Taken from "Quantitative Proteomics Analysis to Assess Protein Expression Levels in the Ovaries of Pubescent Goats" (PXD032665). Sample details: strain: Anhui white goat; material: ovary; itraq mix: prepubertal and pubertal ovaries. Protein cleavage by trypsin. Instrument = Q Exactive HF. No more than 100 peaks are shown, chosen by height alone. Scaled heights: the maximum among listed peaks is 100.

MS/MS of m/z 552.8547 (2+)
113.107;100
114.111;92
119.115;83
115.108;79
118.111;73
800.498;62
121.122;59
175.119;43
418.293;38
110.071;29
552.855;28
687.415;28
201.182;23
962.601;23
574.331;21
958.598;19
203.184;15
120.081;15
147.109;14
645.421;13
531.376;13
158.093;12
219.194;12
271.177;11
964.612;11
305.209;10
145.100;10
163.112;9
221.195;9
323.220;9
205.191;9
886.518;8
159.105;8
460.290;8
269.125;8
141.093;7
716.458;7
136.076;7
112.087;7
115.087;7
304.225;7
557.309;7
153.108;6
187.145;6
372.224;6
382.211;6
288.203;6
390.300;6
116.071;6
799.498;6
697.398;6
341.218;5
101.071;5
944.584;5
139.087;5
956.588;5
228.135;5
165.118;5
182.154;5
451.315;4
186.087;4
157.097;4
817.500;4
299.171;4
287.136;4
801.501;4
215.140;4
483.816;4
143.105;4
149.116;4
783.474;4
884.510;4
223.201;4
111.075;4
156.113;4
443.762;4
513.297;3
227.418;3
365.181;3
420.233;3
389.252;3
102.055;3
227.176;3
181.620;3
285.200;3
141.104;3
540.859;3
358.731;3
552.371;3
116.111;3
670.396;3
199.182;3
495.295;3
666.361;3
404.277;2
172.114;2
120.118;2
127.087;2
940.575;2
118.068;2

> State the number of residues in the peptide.
The peptide is 7 residues long.

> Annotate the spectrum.
imm. R-NH3	112.087
tag reporter	113.107
tag reporter	114.111
tag reporter	115.108
tag reporter	116.111
tag reporter	118.111
tag reporter	119.115
tag reporter	120.118
tag reporter	121.122
y1-NH3	158.093
y1	175.119
internal-NAT-H2O	269.125
y2-NH3	271.177
internal-NAT	287.136
y2	288.203
internal-INA	299.171
y3-NH3	372.224
y3	389.252
a1	390.300
b1	418.293
y4	460.290
b2	531.376
prec 2+	552.855
y5-NH3	557.309
y5	574.331
b3	645.421
y6-NH3	670.396
y6	687.415
b4	716.458
b5-H2O	799.498
b5-NH3	800.498
b5-NH3 iso1	801.501
b5	817.500

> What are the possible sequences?
[iTRAQ8plex]-LINATLR
Probability: 90%
Also possible: [iTRAQ8plex]-ILNATLR (prob. 10%)

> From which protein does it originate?
Myotubularin-related protein 9 (MTMR9, A0A8C2NLE9), residues 220 to 226; it is shared, with other genes numbering 3.

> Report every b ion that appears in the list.
b1, b2, b3, b4 and b5.

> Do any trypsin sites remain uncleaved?
The peptide contains none.

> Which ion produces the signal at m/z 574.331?
Ion: y5. m/z: 574.331. Corresponds to the last 5 residues (NATLR), charge 1+.